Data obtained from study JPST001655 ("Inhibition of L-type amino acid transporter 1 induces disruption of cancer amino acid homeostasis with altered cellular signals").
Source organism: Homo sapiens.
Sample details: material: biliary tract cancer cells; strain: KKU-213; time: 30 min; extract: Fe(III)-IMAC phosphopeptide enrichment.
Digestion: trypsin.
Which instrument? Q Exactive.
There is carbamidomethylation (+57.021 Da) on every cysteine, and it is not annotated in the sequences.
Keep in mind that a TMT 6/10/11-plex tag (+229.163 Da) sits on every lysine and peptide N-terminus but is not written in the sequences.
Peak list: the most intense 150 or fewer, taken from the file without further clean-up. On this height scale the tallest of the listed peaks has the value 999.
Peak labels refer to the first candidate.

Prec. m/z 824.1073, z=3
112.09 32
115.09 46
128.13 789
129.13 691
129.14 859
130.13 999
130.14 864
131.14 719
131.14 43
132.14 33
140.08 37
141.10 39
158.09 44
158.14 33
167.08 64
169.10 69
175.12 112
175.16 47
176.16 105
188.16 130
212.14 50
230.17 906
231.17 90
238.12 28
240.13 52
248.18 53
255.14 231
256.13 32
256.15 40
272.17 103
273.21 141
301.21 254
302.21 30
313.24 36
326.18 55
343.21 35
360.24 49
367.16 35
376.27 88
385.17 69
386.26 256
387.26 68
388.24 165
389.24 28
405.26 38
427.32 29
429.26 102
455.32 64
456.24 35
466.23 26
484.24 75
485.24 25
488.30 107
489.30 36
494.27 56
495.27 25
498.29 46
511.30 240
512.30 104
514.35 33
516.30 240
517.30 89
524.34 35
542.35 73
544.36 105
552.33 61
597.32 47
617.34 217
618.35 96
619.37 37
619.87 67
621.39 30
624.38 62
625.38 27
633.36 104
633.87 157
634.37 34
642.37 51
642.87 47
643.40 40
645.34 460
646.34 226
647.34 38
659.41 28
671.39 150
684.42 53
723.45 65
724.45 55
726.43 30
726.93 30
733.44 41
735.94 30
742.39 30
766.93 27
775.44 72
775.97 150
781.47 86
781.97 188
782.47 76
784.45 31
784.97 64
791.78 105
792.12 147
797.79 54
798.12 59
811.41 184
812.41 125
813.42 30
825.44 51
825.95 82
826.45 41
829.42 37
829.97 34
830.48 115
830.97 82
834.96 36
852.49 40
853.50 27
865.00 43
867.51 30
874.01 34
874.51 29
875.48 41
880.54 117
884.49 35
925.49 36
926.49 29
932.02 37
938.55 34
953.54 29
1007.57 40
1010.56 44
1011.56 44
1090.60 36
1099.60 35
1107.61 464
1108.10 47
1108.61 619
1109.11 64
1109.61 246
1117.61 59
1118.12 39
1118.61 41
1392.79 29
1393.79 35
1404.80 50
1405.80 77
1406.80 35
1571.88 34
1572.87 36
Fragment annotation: 175.12 y1 +R, 272.17 y2 +P, 343.21 y3 +A, 511.30 y5 +PA, 624.38 y6 +I, 723.45 y7 +V, 852.49 y8 +E, 953.54 y9 +T, 1010.56 y10 +G, 1107.61 y11 +P, 781.47 y13++ +PK, 301.21 b1 +A, 388.24 b2 +S, 516.30 b3 +Q, 645.34 b4 +E, 742.39 b5 +P, 158.09 y1-NH3, 255.14 y2-NH3, 326.18 y3-NH3, 494.27 y5-NH3, 498.29 b3-H2O, 811.41 b6-H3PO4, 633.36 b8-H3PO4++, 273.21 a1, 360.24 a2, 488.30 a3, 617.34 a4, 238.12 int(PGT-H2O), 240.13 int(PAA), 256.13 int(PGT), 385.17 int(PGTE), 484.24 int(PGTEV), 597.32 int(PGTEVI), 112.09 imm(R-NH3), 230.17 tag ion, 128.13 reporter ion, 129.13 reporter ion, 129.14 reporter ion, 130.13 reporter ion, 130.14 reporter ion, 131.14 reporter ion, 131.14 reporter ion, 132.14 reporter ion iso1, 231.17 tag ion iso1, 256.15 y2-NH3 iso1, 302.21 b1 iso1, 389.24 b2 iso1, 485.24 int(PGTEV) iso1, 489.30 a3 iso1, 495.27 y5-NH3 iso1, 512.30 y5 iso1, 517.30 b3 iso1, 618.35 a4 iso1, 625.38 y6 iso1, 633.87 b8-H3PO4++ iso1, 634.37 b8-H3PO4++ iso2, 646.34 b4 iso1, 647.34 b4 iso2, 724.45 y7 iso1, 812.41 b6-H3PO4 iso1, 813.42 b6-H3PO4 iso2, 853.50 y8 iso1, 1011.56 y10 iso1, 1108.61 y11 iso1, 1109.61 y11 iso2
Interpretation: ASQEPS(ph)PKPGTEVIPAAPR
Confidence: 99%
Modified residues: phosphorylation on S6 | Molecular formula: C100[13C]8H179N26[15N]2O35P | Monoisotopic mass: 2469.3034 Da | Precursor mass error: -1.4 ppm | Bonds covered: 16 of 18 | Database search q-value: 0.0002 | Protein match: FLYWCH family member 2 (FLYWCH2, Q96CP2) | Stretches of unproven order: P7-K8, P15-A16